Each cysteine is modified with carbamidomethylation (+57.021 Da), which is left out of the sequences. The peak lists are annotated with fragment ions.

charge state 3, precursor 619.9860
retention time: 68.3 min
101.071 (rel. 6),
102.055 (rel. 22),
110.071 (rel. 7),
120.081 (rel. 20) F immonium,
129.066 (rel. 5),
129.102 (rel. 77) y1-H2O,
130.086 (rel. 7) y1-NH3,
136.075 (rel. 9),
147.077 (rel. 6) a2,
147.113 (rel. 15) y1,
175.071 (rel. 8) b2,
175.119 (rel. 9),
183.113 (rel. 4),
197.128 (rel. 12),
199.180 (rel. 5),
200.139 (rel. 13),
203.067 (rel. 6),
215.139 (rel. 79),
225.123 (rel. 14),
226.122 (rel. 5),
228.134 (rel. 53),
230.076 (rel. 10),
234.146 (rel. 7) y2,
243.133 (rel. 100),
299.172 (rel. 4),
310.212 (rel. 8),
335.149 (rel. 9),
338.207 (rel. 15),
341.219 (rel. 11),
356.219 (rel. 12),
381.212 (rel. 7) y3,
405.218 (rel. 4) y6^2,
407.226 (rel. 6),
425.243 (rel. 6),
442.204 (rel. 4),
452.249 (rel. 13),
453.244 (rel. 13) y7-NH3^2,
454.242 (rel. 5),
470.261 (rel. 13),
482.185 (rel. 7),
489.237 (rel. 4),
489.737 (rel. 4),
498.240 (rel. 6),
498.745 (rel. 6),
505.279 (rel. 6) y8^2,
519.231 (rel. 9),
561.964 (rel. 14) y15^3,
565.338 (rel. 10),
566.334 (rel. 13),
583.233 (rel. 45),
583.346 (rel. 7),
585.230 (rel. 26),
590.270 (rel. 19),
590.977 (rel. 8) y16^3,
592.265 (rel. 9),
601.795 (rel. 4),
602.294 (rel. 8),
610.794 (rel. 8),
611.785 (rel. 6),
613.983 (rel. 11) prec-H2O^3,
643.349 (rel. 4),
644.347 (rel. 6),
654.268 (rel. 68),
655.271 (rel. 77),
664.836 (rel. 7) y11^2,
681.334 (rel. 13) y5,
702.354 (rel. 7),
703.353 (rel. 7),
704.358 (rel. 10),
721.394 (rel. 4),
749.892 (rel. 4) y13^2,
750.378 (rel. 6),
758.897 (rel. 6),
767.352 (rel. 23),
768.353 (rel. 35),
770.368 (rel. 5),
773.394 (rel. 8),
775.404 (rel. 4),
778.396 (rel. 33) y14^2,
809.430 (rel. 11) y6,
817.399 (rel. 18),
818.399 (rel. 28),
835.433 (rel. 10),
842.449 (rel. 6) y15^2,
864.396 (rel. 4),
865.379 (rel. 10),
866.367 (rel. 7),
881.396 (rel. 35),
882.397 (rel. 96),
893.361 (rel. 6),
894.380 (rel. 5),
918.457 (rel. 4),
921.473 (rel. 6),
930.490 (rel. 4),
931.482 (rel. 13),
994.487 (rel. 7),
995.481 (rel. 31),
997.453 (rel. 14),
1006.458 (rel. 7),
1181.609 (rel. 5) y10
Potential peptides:
1. SSKGGLFGDSIKWNFSK (probable)
Mods: none
Formula: C85H128N22O25
Mass error: -3.2 ppm
Share of listed intensity explained: 19%
Backbone bonds with an ion: 12 of 16
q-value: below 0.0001
Measured neutral mass: 1856.936 Da
Likely interfering peptide: ELINLATM[Oxidation]CR/2 at m/z 618.81, with 175.119 (y1) | 243.133 (b2) | 335.149 (y2) | 356.219 (b3) | 470.261 (b4) | 482.185 (y3) | 583.233 (y4) | 583.346 (b5) | 654.268 (y5) | 767.352 (y6) | 881.396 (y7)

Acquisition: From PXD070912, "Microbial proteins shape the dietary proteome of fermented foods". Experimental condition: material: tempeh; extract: SDS lysate, S-Trap tryptic peptides. Proteolysis: trypsin. MS2 spectra: HCD, acquired on Orbitrap Exploris 480.